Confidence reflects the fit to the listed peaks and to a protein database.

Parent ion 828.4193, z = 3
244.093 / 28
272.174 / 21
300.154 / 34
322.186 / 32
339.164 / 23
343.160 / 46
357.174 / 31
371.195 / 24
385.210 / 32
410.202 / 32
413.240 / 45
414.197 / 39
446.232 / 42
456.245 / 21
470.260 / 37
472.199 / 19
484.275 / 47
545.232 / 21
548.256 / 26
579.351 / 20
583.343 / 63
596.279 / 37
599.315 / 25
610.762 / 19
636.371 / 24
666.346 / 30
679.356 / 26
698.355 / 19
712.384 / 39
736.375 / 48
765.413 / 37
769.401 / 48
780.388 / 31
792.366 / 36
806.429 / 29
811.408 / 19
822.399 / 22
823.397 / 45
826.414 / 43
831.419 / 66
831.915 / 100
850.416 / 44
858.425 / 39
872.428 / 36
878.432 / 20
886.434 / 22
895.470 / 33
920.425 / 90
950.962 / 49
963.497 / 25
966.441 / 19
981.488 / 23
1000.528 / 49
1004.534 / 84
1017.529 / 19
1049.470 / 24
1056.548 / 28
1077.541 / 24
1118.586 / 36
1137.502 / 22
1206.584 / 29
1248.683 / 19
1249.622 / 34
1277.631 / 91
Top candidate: DAILAVEGPSPVVVSEGANTMDVGR
Confidence in the match: fairly high
PTMs: none | Error: -0.5 ppm | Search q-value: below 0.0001 | Order not shown by the fragments: D1-I3, P9-V13, V14-S15, G17-A18, N19-M21, D22-R25
What each peak is:
244.093 / 28 <n/a>
272.174 / 21 <n/a>
300.154 / 34 <b3>
322.186 / 32 <n/a>
339.164 / 23 <internal GPSP>
343.160 / 46 <n/a>
357.174 / 31 <internal AVEG>
371.195 / 24 <n/a>
385.210 / 32 <n/a>
410.202 / 32 <n/a>
413.240 / 45 <b4>
414.197 / 39 <n/a>
446.232 / 42 <y4>
456.245 / 21 <n/a>
470.260 / 37 <n/a>
472.199 / 19 <n/a>
484.275 / 47 <b5>
545.232 / 21 <n/a>
548.256 / 26 <n/a>
579.351 / 20 <internal PSPVVV>
583.343 / 63 <b6>
596.279 / 37 <n/a>
599.315 / 25 <n/a>
610.762 / 19 <n/a>
636.371 / 24 <n/a>
666.346 / 30 <n/a>
679.356 / 26 <n/a>
698.355 / 19 <n/a>
712.384 / 39 <b7>
736.375 / 48 <n/a>
765.413 / 37 <n/a>
769.401 / 48 <b8>
780.388 / 31 <n/a>
792.366 / 36 <y7>
806.429 / 29 <n/a>
811.408 / 19 <n/a>
822.399 / 22 <n/a>
823.397 / 45 <n/a>
826.414 / 43 <n/a>
831.419 / 66 <n/a>
831.915 / 100 <n/a>
850.416 / 44 <n/a>
858.425 / 39 <n/a>
872.428 / 36 <n/a>
878.432 / 20 <n/a>
886.434 / 22 <y18 2+>
895.470 / 33 <n/a>
920.425 / 90 <y9>
950.962 / 49 <y19 2+>
963.497 / 25 <n/a>
966.441 / 19 <n/a>
981.488 / 23 <n/a>
1000.528 / 49 <n/a>
1004.534 / 84 <n/a>
1017.529 / 19 <n/a>
1049.470 / 24 <y10>
1056.548 / 28 <n/a>
1077.541 / 24 <n/a>
1118.586 / 36 <n/a>
1137.502 / 22 <n/a>
1206.584 / 29 <n/a>
1248.683 / 19 <b13>
1249.622 / 34 <n/a>
1277.631 / 91 <n/a>

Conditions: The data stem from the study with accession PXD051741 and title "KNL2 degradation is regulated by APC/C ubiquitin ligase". The material is from Arabidopsis thaliana. Sample details: extract: IgG bead affinity purification, in-gel tryptic digest. Digest: trypsin. Tandem mass spectra were obtained on maXis.